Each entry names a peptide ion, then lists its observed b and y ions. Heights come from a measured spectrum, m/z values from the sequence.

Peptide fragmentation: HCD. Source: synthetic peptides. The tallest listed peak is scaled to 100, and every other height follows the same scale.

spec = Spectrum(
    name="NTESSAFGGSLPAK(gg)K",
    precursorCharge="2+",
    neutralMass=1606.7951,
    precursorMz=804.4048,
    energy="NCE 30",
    peaks=[(147.113,6,"y1+"),(216.098,39,"b2+"),(345.140,12,"b3+"),(389.251,12,"y2+"),(432.173,8,"b4+"),(460.288,4,"y3+"),(509.788,2,"y9++"),(557.341,100,"y4+"),(588.822,1,"y11++"),(590.242,7,"b6+"),(632.338,2,"y12++"),(670.425,10,"y5+"),(696.859,3,"y13++"),(737.310,3,"b7+"),(747.383,8,"y14++"),(757.457,11,"y6+"),(814.478,24,"y7+"),(851.353,2,"b9+"),(871.500,81,"y8+"),(938.385,2,"b10+"),(1018.568,62,"y9+"),(1089.605,28,"y10+"),(1176.637,24,"y11+"),(1263.669,27,"y12+"),(1392.712,8,"y13+"),(1461.697,2,"b14+")]
)

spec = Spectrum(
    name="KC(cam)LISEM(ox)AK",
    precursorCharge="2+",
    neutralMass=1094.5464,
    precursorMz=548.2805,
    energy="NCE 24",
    peaks=[(147.113,8,"y1+"),(218.150,6,"y2+"),(289.133,21,"b2+"),(365.185,8,"y3+"),(402.217,11,"b3+"),(439.709,2,"b7++"),(484.233,23,"y8++"),(494.228,5,"y4+"),(515.301,16,"b4+"),(581.260,37,"y5+"),(602.333,2,"b5+"),(694.344,32,"y6+"),(731.376,5,"b6+"),(807.428,49,"y7+"),(878.411,3,"b7+"),(949.448,10,"b8+"),(967.459,100,"y8+")]
)

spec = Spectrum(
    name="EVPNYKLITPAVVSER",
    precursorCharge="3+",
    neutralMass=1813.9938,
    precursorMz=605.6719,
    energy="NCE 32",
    peaks=[(175.119,18,"y1+"),(229.118,22,"b2+"),(245.635,2,"y4++"),(295.169,2,"y5++"),(304.162,3,"y2+"),(379.214,86,"y7++"),(391.194,31,"y3+"),(429.738,12,"y8++"),(490.262,58,"y4+"),(589.330,53,"y5+"),(606.869,5,"y11++"),(660.367,36,"y6+"),(688.401,3,"y12++"),(745.422,5,"y13++"),(757.420,100,"y7+"),(793.949,38,"y14++"),(844.456,4,"b7+"),(858.468,29,"y8+"),(957.540,2,"b8+"),(971.552,20,"y9+"),(1058.588,2,"b9+"),(1084.636,15,"y10+"),(1212.731,4,"y11+")]
)

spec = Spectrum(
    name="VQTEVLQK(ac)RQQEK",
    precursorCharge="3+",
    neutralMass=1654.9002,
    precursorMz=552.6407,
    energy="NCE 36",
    peaks=[(147.113,12,"y1+"),(228.134,32,"b2+"),(276.155,9,"y2+"),(329.182,2,"b3+"),(404.214,3,"y3+"),(429.743,4,"y6++"),(458.225,2,"b4+"),(484.774,4,"b8++"),(493.773,14,"y7++"),(532.273,3,"y4+"),(550.315,51,"y8++"),(599.849,39,"y9++"),(664.370,29,"y10++"),(688.374,16,"y5+"),(714.894,100,"y11++"),(778.923,11,"y12++"),(858.479,23,"y6+"),(968.541,5,"b8+"),(986.538,34,"y7+"),(1099.622,32,"y8+"),(1198.690,13,"y9+"),(1327.733,3,"y10+")]
)

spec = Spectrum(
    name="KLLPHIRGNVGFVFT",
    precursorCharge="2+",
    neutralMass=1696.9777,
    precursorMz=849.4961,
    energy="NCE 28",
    peaks=[(120.066,4,"y1+"),(242.186,4,"b2+"),(267.134,20,"y2+"),(355.270,36,"b3+"),(564.854,6,"b10++"),(589.382,3,"b5+"),(593.364,9,"b11++"),(623.838,2,"y11++"),(666.899,66,"b12++"),(672.365,12,"y12++"),(716.433,100,"b13++"),(728.907,10,"y13++"),(785.449,4,"y14++"),(789.967,58,"b14++"),(996.526,5,"y9+"),(1029.632,3,"b9+"),(1109.610,4,"y10+"),(1128.700,6,"b10+"),(1185.721,3,"b11+"),(1246.669,4,"y11+"),(1332.790,5,"b12+"),(1343.722,44,"y12+"),(1431.858,5,"b13+"),(1456.806,2,"y13+")]
)

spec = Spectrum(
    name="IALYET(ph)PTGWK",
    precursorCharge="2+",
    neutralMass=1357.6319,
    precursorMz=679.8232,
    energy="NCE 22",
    peaks=[(147.113,12,"y1+"),(185.128,67,"b2+"),(298.213,57,"b3+"),(390.214,10,"y3+"),(461.276,16,"b4+"),(587.763,46,"y9++"),(590.318,15,"b5+"),(623.281,12,"y10++"),(769.328,44,"y6+"),(898.371,67,"y7+"),(1061.434,100,"y8+"),(1174.518,49,"y9+"),(1245.555,11,"y10+")]
)

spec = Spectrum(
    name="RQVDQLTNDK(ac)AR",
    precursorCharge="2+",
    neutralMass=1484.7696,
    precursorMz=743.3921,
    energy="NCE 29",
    peaks=[(175.119,22,"y1+"),(384.235,3,"b3+"),(416.262,64,"y3+"),(499.262,100,"b4+"),(531.289,3,"y4+"),(627.321,6,"b5+"),(645.331,2,"y5+"),(740.405,8,"b6+"),(746.379,3,"y6+"),(841.453,6,"b7+"),(859.463,6,"y7+"),(955.496,3,"b8+"),(987.522,88,"y8+"),(1070.522,60,"b9+"),(1102.549,7,"y9+"),(1201.617,7,"y10+"),(1240.628,3,"b10+"),(1311.665,13,"b11+"),(1329.676,16,"y11+")]
)

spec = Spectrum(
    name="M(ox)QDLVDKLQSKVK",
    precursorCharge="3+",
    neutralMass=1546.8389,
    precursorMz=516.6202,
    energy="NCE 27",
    peaks=[(147.113,10,"y1+"),(246.181,4,"y2+"),(276.101,19,"b2+"),(351.729,7,"y6++"),(391.128,11,"b3+"),(415.777,13,"y7++"),(461.308,11,"y4+"),(473.290,20,"y8++"),(504.212,8,"b4+"),(522.824,31,"y9++"),(544.276,1,"b9++"),(579.366,41,"y10++"),(589.367,17,"y5+"),(603.281,5,"b5+"),(636.880,100,"y11++"),(651.840,2,"b11++"),(700.909,19,"y12++"),(702.451,11,"y6+"),(718.308,5,"b6+"),(830.546,2,"y7+"),(846.403,2,"b7+"),(945.573,4,"y8+")]
)

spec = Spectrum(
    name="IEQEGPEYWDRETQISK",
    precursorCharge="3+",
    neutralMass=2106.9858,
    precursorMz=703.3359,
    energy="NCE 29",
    peaks=[(147.113,17,"y1+"),(234.145,25,"y2+"),(243.134,40,"b2+"),(347.229,8,"y3+"),(371.193,16,"b3+"),(431.243,3,"y7++"),(475.287,3,"y4+"),(488.757,5,"y8++"),(500.235,6,"b4+"),(576.335,3,"y5+"),(581.796,13,"y9++"),(663.328,20,"y10++"),(727.849,6,"y11++"),(776.376,35,"y12++"),(804.886,100,"y13++"),(861.479,9,"y7+"),(869.408,57,"y14++"),(933.437,65,"y15++"),(976.506,5,"y8+"),(981.447,5,"b16++"),(997.958,37,"y16++"),(1162.585,6,"y9+")]
)

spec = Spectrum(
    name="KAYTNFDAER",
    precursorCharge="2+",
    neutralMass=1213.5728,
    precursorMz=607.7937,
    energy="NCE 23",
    peaks=[(175.119,40,"y1+"),(200.139,42,"b2+"),(363.203,24,"b3+"),(375.199,73,"y3+"),(464.250,7,"b4+"),(490.226,18,"y4+"),(508.228,12,"y8++"),(578.293,7,"b5+"),(637.294,24,"y5+"),(751.337,36,"y6+"),(840.389,36,"b7+"),(852.385,54,"y7+"),(1015.448,100,"y8+"),(1040.468,13,"b9+"),(1086.485,100,"y9+")]
)

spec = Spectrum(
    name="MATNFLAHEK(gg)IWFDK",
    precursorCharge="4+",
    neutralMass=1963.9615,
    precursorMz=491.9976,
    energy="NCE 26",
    peaks=[(147.113,15,"y1+"),(203.085,18,"b2+"),(262.140,9,"y2+"),(298.147,3,"y4++"),(304.133,3,"b3+"),(406.208,3,"y8+++"),(409.208,22,"y3+"),(418.175,11,"b4+"),(419.873,1,"b10+++"),(457.568,1,"b11+++"),(516.605,4,"y11+++"),(554.619,3,"y12+++"),(565.244,18,"b5+"),(588.302,16,"y13+++"),(595.287,36,"y4+"),(606.959,3,"b14+++"),(608.809,18,"y8++"),(611.981,16,"y14+++"),(629.306,2,"b10++"),(644.328,100,"y9++"),(700.870,41,"y10++"),(708.372,6,"y5+"),(774.404,38,"y11++"),(831.425,30,"y12++"),(881.949,5,"y13++"),(950.509,1,"y6+"),(1079.552,5,"y7+")]
)

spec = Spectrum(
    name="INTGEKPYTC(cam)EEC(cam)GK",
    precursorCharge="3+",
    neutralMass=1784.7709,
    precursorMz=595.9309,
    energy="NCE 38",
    peaks=[(147.113,10,"y1+"),(204.134,24,"y2+"),(228.134,29,"b2+"),(329.182,3,"b3+"),(364.165,50,"y3+"),(391.644,2,"y6++"),(442.168,1,"y7++"),(493.208,23,"y4+"),(572.226,8,"y9++"),(622.250,19,"y5+"),(636.273,13,"y10++"),(729.305,4,"y12++"),(779.829,6,"y13++"),(782.281,30,"y6+"),(836.851,5,"y14++"),(883.328,31,"y7+"),(1046.392,15,"y8+"),(1143.445,100,"y9+"),(1271.539,5,"y10+"),(1457.604,2,"y12+")]
)